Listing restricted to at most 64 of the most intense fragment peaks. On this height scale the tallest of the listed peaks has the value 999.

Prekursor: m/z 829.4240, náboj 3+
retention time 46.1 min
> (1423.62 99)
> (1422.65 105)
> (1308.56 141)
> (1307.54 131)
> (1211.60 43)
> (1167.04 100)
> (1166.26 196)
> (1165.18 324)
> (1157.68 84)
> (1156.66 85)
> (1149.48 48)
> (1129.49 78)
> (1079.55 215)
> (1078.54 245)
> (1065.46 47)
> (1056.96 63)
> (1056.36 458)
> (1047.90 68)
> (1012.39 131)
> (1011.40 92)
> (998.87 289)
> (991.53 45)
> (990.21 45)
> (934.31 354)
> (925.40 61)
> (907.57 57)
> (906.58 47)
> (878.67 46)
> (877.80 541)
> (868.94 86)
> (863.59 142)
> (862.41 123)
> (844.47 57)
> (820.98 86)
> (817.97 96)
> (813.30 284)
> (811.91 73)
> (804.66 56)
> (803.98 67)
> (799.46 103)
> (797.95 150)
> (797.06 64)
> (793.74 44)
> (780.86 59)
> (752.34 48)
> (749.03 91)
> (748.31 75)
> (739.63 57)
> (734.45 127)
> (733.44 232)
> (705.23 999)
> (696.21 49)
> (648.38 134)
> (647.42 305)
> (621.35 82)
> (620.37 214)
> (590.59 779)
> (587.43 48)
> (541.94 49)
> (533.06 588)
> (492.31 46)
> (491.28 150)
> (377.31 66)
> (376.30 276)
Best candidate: (tmt)-K(tmt)QSFDDNDSEELEDK(tmt), probability 99%
Mods: a TMT 6/10/11-plex tag on the N-terminus, a TMT 6/10/11-plex tag on K1 and a TMT 6/10/11-plex tag on K15; Calculated mass: 2485.2429 Da; Error: +2.9 ppm; Backbone bonds with an ion: 11 of 14; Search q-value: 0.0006; Protein match: Eukaryotic translation initiation factor 5B (EIF5B, O60841); Residues: 105-119; Organism: Homo sapiens; Neutral mass: 2485.250 Da; Stretches of unproven order: Q2-D5
Peak annotations:
y1	376.30
y2	491.28
y3	620.37
y4	733.44
y5	862.41
y6	991.53
y7	1078.54
y9	1307.54
y10	1422.65
b1	587.43
b5++	533.06
b6++	590.59
b7++	647.42
b8++	705.23
b9++	748.31
b10++	813.30
b11++	877.80
b12++	934.31
b13++	998.87
b14++	1056.36
y5-H2O	844.47
b10-H2O++	803.98
y1 iso1	377.31
y2 iso1	492.31
y3 iso1	621.35
y4 iso1	734.45
y10 iso1	1423.62

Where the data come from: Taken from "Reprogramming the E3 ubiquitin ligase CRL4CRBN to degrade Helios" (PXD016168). Material from Homo sapiens was analysed. Sample conditions: run type: fraction series; strain: Jurkat; material: cells; health: T-cell acute lymphoblastic leukemia cell line; time: 4 hours; tmt channels: vehicle (DMSO) x3, ALV1 1 µM, ALV2 1 µM; fraction: 4. Digestion of the proteins employed trypsin. Acquired on Orbitrap Fusion Lumos with CID. Fragment tolerance: 0.5 m/z.